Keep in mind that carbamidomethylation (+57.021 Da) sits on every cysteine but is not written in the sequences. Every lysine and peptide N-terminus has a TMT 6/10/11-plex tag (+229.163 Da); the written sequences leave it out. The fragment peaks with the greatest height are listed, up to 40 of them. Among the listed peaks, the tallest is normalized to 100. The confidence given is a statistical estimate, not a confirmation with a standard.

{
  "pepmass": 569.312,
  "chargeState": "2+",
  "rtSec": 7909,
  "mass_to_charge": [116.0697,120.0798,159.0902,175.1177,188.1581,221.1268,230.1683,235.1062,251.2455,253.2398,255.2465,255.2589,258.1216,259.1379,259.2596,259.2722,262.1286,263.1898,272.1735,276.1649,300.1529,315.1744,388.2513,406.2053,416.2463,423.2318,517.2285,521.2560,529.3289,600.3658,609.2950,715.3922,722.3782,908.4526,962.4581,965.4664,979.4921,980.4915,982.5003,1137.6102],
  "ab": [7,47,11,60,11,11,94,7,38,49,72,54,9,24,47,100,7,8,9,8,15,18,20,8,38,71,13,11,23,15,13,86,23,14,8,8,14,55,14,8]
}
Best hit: WIADFTR
Est. probability: 0.99
Modified residues: only the fixed ones; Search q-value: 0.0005; From protein: Alpha-N-acetylglucosaminidase (MGAL_10B084829, A0A8B6D2W7); Taxon: Mytilus galloprovincialis; Measured neutral mass: 1136.609 Da; Stretches of unproven order: none
What each peak is: intact tag 230.1683 | b4 715.3922 | y3 423.2318 | y1 175.1177 | imm F 120.0798 | b1 416.2463 | y2-NH3 259.1379 | y6 722.3782 | b2 529.3289 | a1 388.2513 | IAD internal 300.1529 | b3 600.3658 | y5 609.2950 | imm W 159.0902 | y2 276.1649 | y3-NH3 406.2053 | parent 1137.6102

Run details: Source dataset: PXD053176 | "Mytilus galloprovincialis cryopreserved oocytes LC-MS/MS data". Sample organism: Mytilus galloprovincialis. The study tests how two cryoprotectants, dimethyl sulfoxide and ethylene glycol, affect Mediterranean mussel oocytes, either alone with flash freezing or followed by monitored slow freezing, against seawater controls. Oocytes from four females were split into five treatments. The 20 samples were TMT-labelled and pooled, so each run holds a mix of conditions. Proteolytic enzyme: trypsin. Recorded on LTQ Orbitrap Elite.